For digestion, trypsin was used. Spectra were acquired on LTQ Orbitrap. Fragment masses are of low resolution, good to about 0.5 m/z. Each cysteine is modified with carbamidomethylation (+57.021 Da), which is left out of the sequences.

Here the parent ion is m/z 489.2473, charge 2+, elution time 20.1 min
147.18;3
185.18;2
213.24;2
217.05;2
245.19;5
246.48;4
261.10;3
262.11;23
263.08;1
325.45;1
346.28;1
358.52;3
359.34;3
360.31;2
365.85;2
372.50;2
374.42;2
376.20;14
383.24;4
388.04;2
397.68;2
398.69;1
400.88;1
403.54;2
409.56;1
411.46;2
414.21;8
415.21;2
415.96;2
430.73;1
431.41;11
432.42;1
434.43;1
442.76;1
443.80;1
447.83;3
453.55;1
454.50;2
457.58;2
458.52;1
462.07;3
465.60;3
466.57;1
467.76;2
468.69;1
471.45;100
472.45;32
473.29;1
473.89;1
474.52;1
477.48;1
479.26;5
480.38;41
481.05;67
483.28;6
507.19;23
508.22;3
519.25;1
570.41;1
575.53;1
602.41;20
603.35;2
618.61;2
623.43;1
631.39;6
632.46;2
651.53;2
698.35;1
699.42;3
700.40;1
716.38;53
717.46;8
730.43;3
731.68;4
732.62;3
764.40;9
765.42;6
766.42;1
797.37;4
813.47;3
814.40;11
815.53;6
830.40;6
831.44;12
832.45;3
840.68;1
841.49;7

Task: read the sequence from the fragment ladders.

Precursor m/z 489.2473, charge 2+, neutral mass 976.480 Da.

Stepping through the y ions from the C-terminus, beginning from water plus a proton (19.018):
y1 147.18: +128.16 = K/Q
y ion 471.45: +324.27 = a gap, not read here
y ion 602.41: +130.96 = M
y ion 716.38: +113.97 = N
y ion 830.40: +114.02 = N
Remainder from the last y ion to MH+: 147.09 = F

b series | from N-terminus | start H+ (1.007):
b2 262.11: +261.10 = possibly C(+57.02) + T, or F + N, or M(+15.99) + N
b3 376.20: +114.09 = N
b4 507.19: +130.99 = M
b ion 831.44: +324.25 = a gap, not read here
Delta mass, final b ion to full peptide (MH+ minus water): 128.04 = K/Q

Putting the steps together: FNNM<324.25>(K/Q). This is not a full sequence.

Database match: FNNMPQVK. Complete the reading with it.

PQV accounts for the 324.25 gap (calc. 324.180).
The whole peptide comes to 976.480 Da, against 976.480 measured.

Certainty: very strong, 99%
Peak annotations: y1 = 147.18, b2-NH3 = 245.19, b2 = 262.11, b3 = 376.20, y4 = 471.45, y4 isotope = 472.45, a4 = 479.26, prec-H2O^2 = 480.38, b4 = 507.19, b4 isotope = 508.22, y5 = 602.41, y5 isotope = 603.35, y6-NH3 = 699.42, y6-NH3 isotope = 700.40, y6 = 716.38, y6 isotope = 717.46, b7-NH3 = 814.40, b7-NH3 isotope = 815.53, y7 = 830.40, b7 = 831.44, b7 isotope = 832.45